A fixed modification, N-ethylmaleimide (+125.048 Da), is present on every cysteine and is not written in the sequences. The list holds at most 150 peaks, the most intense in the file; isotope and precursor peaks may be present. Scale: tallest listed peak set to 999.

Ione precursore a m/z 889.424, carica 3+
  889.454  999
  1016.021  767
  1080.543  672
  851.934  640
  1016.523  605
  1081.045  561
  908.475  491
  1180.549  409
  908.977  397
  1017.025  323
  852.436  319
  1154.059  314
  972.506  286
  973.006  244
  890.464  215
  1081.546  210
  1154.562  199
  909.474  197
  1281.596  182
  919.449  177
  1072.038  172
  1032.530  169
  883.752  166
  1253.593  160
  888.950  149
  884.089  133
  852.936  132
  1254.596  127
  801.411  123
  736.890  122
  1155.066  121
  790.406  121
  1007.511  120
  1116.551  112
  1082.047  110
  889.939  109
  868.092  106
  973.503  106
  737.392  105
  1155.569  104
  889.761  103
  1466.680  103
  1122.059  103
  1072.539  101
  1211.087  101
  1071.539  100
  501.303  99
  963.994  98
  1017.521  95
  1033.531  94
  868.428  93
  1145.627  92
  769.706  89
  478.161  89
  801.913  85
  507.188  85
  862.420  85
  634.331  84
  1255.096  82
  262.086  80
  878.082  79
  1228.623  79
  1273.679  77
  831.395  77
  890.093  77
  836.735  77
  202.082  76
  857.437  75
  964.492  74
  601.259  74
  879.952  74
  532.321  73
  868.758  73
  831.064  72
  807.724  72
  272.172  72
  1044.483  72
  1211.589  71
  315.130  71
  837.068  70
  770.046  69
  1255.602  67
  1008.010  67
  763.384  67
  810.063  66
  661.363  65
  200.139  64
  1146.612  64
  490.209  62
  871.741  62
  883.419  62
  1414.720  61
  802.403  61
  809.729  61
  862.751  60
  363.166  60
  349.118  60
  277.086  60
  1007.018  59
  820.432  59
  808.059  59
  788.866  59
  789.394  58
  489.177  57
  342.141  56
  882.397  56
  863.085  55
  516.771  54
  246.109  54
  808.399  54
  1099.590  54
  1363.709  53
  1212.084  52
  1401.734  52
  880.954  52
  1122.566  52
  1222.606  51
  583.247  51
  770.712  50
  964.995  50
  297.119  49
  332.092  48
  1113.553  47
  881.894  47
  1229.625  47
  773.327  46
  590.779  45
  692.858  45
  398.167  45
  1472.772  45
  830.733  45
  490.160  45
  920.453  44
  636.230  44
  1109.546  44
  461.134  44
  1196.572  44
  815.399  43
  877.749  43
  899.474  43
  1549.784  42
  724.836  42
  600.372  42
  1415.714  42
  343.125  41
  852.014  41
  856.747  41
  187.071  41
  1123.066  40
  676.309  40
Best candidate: SASNM[+15.9949]ESQLTEAQQLLEEETRQK
Confidence: almost certain, 99%
Modifications: oxidation on M5; Elemental formula: C107H180N32O45S; Monoisotopic mass: 2665.2501 Da; Share of listed intensity explained: 65%; Bond coverage: 18 of 22; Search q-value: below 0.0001; Observed mass: 2665.250 Da; Stretches of unproven order: S1-A2, T20-K23
What each peak is: internal SN (202.082), b3 (246.109), internal NM[+15.9949] (262.086), internal M[+15.9949]E (277.086), b4-H2O (342.141), b4-NH3 (343.125), internal SNM[+15.9949] (349.118), internal SNM[+15.9949]E (478.161), b5-H2O (489.177), b5-NH3 (490.160), b5 (507.188), y8^2 (516.771), y4 (532.321), b6 (636.230), y5 (661.363), y11-NH3^2 (692.858), y12^2 (736.890), y12^2+i (737.392), y6 (790.406), y13^2 (801.411), y13^2+i (801.913), y20^3 (807.724), y20^3+i (808.059), y20^3+2i (808.399), y21^3 (836.735), y21^3+i (837.068), y14^2 (851.934), y14^2+i (852.436), y14^2+2i (852.936), prec-CH4SO^3 (868.092), prec-CH4SO^3+i (868.428), prec-CH4SO^3+2i (868.758), prec-H2O^3 (883.419), prec-NH3^3 (883.752), prec-NH3^3+i (884.089), y15-H2O^2 (899.474), y15^2 (908.475), y15^2+i (908.977), y15^2+2i (909.474), y7 (919.449), y7+i (920.453), y16-NH3^2 (963.994), y16-NH3^2+i (964.492), y16-NH3^2+2i (964.995), y16^2 (972.506), y16^2+i (973.006), y16^2+2i (973.503), y17-H2O^2 (1007.018), y17-NH3^2 (1007.511), y17-NH3^2+i (1008.010), y17^2 (1016.021), y17^2+i (1016.523), y17^2+2i (1017.025), y17^2+3i (1017.521), y8 (1032.530), y8+i (1033.531), y18-H2O^2 (1071.539), y18-NH3^2 (1072.038), y18-NH3^2+i (1072.539), y18^2 (1080.543), y18^2+i (1081.045), y18^2+2i (1081.546), y18^2+3i (1082.047), y19-CH4SO^2 (1122.059), y19-CH4SO^2+i (1122.566), y19-CH4SO^2+2i (1123.066), y9 (1145.627), y19^2 (1154.059), y19^2+i (1154.562), y19^2+2i (1155.066), y19^2+3i (1155.569), y20^2 (1211.087), y20^2+i (1211.589), y20^2+2i (1212.084), y10 (1273.679), y22-NH3^2 (1281.596), y11 (1401.734), y12 (1472.772)

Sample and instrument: The sample was sourced from Drosophila melanogaster. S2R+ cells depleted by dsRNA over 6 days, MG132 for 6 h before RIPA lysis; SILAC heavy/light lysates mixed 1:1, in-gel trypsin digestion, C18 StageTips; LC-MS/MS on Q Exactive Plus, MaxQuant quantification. Peptides were generated by digestion with trypsin. Fragmentation was carried out by HCD, with Q Exactive Plus as the instrument.